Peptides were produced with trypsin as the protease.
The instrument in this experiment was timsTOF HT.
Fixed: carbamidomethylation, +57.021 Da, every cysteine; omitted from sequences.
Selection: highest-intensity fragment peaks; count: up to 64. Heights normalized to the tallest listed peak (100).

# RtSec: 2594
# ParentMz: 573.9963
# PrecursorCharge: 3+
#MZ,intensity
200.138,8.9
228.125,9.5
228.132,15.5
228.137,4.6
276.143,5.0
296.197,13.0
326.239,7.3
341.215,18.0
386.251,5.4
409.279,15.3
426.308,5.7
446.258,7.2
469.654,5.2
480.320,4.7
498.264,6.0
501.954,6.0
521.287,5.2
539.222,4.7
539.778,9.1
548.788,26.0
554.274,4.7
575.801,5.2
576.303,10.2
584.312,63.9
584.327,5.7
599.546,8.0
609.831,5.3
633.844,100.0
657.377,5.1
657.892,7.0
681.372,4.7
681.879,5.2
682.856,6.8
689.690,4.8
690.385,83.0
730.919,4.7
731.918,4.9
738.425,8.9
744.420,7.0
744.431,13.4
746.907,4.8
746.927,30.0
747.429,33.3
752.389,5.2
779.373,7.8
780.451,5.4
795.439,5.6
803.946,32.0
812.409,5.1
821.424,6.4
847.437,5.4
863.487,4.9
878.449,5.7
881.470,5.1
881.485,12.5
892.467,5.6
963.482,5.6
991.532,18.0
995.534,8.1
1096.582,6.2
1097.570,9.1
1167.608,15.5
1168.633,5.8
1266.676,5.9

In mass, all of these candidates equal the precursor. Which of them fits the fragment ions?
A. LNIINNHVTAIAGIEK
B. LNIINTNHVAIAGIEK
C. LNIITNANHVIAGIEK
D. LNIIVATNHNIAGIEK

Candidate D: LNIIVATNHNIAGIEK. Match counts for b and y ions: 8 for A, 8 for B, 9 for C and 16 for D.

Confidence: almost certain
Labelled peaks:
200.138  a2
228.132  b2
341.215  b3
446.258  y4
498.264  y9^2
539.778  y10-18^2
548.788  y10^2
575.801  y11-17^2
584.312  y11^2
633.844  y12^2
657.377  b13-18^2
681.372  y13-18^2
681.879  y13-17^2
690.385  y13^2
738.425  y14-17^2
744.420  y7
746.927  y14^2
747.429  y14^2 13C
795.439  y15-17^2
803.946  y15^2
863.487  y8-18
881.485  y8
995.534  y9
1096.582  y10
1167.608  y11
1266.676  y12